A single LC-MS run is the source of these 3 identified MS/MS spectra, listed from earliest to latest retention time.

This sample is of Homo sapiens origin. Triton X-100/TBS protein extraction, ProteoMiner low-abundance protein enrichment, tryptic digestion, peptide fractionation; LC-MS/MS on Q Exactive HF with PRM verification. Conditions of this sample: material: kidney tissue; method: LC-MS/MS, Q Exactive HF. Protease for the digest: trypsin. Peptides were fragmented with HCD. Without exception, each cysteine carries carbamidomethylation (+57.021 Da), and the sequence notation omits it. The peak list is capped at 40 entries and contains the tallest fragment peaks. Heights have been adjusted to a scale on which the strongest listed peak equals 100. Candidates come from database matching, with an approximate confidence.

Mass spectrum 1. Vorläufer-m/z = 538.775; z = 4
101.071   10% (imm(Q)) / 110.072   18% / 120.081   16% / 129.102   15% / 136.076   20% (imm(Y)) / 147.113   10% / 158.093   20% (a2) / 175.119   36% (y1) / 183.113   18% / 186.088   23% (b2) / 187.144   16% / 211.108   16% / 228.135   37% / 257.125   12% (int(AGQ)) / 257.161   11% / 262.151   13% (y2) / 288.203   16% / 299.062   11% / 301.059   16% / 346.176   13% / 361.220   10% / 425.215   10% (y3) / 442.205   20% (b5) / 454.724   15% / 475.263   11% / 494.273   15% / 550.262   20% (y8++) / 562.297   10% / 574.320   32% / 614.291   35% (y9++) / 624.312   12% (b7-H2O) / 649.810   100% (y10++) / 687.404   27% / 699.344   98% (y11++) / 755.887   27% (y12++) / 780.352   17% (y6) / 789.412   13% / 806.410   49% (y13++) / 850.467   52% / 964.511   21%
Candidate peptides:
1. NAGQAVTIVAQYRPEEYSR - 0.99

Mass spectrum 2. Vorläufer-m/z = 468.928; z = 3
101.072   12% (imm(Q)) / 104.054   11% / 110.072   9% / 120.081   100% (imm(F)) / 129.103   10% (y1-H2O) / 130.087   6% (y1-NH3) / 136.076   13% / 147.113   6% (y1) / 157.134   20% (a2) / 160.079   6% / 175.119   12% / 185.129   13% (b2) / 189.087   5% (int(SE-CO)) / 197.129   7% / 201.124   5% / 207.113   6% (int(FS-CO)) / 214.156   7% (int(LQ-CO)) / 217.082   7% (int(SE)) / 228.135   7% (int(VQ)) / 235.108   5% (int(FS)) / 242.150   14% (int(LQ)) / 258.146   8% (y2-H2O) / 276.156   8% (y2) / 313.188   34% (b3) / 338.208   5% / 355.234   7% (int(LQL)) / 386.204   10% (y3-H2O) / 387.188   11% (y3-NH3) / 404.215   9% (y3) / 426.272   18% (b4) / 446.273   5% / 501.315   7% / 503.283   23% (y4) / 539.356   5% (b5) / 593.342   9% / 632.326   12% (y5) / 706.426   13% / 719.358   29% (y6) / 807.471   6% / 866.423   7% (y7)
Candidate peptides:
1. ALQLLFSEVQEK - 0.99

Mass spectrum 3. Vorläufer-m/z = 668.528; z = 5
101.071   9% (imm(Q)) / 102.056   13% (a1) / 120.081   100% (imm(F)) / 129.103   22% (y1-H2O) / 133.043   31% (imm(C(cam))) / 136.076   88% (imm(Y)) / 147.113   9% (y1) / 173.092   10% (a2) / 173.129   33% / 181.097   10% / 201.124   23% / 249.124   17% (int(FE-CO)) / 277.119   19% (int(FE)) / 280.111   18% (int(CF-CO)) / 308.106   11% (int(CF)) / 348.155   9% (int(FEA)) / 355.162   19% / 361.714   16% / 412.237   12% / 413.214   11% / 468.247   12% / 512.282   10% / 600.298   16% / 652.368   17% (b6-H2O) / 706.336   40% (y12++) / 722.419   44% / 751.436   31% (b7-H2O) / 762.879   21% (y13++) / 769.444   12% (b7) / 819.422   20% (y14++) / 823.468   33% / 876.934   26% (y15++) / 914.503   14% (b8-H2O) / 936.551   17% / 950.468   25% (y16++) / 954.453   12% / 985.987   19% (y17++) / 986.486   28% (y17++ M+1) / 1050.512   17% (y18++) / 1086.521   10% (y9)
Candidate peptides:
1. EALKLDVYCFEAFDLLTSHHMLTAQEEK - 0.90